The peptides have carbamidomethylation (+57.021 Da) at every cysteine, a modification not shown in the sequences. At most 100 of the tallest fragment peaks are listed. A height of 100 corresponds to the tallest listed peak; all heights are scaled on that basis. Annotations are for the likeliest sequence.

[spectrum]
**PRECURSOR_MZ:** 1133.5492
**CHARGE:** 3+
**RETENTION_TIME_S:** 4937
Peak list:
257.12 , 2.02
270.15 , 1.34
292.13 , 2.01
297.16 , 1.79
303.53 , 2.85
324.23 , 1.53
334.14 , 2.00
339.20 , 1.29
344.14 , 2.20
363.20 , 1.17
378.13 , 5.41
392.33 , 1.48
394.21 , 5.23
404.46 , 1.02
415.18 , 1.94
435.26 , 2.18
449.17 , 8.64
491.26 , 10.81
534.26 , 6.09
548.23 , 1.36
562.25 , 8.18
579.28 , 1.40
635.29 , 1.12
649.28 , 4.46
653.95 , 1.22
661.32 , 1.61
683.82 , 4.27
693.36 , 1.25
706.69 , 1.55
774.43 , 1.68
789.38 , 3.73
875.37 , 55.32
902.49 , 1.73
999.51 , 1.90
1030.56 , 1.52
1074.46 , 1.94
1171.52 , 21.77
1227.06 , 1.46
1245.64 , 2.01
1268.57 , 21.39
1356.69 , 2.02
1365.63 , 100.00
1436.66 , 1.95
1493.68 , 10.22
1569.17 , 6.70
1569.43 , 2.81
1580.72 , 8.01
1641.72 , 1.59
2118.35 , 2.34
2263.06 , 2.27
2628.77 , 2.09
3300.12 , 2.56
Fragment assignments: 548.23 y4 | 649.28 y5 +T | 875.37 y7 +PE | 1074.46 y9 +AQ | 1171.52 y10 +P | 1268.57 y11 +P | 1365.63 y12 +P | 1436.66 y13 +A | 1493.68 y14 +G | 1580.72 y15 +S | 334.14 b3 +AFD | 449.17 b4 +D | 562.25 b5 +I | 661.32 b6 +V | 789.38 b7 +Q | 999.51 b9 +PI | 534.26 a5 | 257.12 int QQ | 292.13 int YQ | 297.16 int PAQ | 324.23 int PII | 339.20 int QPI | 344.14 int DDI | 363.20 int APPP | 378.13 int FDD | 394.21 int PPAQ | 491.26 int PPPAQ
Candidate peptides:
* AFDDIVQPIISSLYQQSGAPPPAQPETERDE (99%)
Modified residues: none
Formula: C149H228N38O53
Theoretical neutral mass: 3397.6314 Da
Precursor mass error: -1.7 ppm
Explained intensity: 85%
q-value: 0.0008
Precursor neutral mass: 3397.626 Da
Order not shown by the fragments: A1-D3, P8-I9, I10-Q16, A23-Q24, P25-E26, E28-E31

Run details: The biological source of the sample is Schistosoma mansoni. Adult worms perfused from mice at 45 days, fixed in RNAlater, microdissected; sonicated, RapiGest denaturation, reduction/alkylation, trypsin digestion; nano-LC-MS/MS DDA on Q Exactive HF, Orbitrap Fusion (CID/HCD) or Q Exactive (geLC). Experimental condition: material: esophageal fragment; time: adult, 45 days after mouse infection. Enzyme used for proteolysis: trypsin.